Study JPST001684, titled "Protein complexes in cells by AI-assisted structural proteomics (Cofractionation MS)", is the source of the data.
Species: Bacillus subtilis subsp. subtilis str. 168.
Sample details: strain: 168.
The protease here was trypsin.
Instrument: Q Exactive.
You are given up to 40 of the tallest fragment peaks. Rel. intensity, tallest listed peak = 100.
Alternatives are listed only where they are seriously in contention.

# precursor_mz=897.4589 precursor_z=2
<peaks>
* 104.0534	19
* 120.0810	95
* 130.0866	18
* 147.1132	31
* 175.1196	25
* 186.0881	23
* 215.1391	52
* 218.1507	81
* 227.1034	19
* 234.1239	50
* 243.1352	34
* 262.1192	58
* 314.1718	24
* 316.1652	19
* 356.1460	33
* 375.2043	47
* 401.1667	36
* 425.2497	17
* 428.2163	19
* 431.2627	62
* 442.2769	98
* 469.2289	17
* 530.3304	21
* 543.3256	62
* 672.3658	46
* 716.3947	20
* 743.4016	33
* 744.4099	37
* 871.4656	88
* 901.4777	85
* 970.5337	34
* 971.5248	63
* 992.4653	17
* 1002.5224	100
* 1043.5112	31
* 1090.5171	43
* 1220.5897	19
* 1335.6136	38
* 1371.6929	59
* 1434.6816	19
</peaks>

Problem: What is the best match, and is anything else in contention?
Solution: FLVVDSMTGQDAVNVAK
Match probability: 0.99
Other contenders: none

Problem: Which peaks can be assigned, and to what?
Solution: 104.0534 -> immonium M | 120.0810 -> immonium F | 130.0866 -> y1-NH3 | 147.1132 -> y1 | 218.1507 -> y2 | 314.1718 -> internal VVD | 431.2627 -> y4 | 530.3304 -> y5 | 716.3947 -> y7 | 901.4777 -> y9 | 1002.5224 -> y10 | 1220.5897 -> y12 | 1335.6136 -> y13 | 1434.6816 -> y14

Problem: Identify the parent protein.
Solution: Signal recognition particle protein (ffh, P37105), residues 219 to 235.

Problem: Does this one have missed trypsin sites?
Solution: No.